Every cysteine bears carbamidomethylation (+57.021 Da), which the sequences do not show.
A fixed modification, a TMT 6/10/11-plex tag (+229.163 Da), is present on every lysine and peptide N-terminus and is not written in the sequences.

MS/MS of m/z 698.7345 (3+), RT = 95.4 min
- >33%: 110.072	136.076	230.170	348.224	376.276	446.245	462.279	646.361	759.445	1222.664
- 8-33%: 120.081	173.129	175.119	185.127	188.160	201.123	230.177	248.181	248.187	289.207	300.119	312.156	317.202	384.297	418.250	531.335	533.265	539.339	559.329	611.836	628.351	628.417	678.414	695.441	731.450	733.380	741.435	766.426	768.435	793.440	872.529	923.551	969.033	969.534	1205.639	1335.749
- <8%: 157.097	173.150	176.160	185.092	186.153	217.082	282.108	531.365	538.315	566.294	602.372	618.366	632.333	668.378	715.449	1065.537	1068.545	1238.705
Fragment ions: imm Y 136.08; int PS-CO 157.10; int IS-CO 173.13; int PS 185.09; int IS 201.12; cleaved tag 230.17; int PSD-H2O 282.11; a1 289.21; int PSD 300.12; b1 317.20; y3++ 348.22; y1 376.28; a2 418.25; b2 446.25; y5++ 462.28; a3 531.34; y2 539.34; b3 559.33; y8++ 611.84; a4 618.37; b4-H2O 628.35; b4 646.36; y9++ 668.38; y3-NH3 678.41; y3 695.44; a5 731.45; b5-H2O 741.44; b5 759.45; y11++ 768.44; y4-NH3 793.44; b6 872.53; y5 923.55; y8-NH3 1205.64; y8 1222.66; y9 1335.75
Match: SEISLLPSDIDRYK
Confidence in the match: secure, 99%
Modifications: only the fixed ones
Formula: C88[13C]8H158N20[15N]2O29
Error: +2.0 ppm
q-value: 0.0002
Protein match: Glycerol-3-phosphate dehydrogenase, mitochondrial (GPD2, P43304)
Protein positions: 616-629
Organism: Homo sapiens
Residues the ladder does not order: P7-D9, I10-D11

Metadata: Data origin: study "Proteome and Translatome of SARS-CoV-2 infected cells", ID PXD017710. The sample was prepared from Homo sapiens. Conditions of this sample: run type: fraction series; material: cells; fraction: 5. Protease for the digest: trypsin. How were the spectra acquired? On Q Exactive HF, using HCD.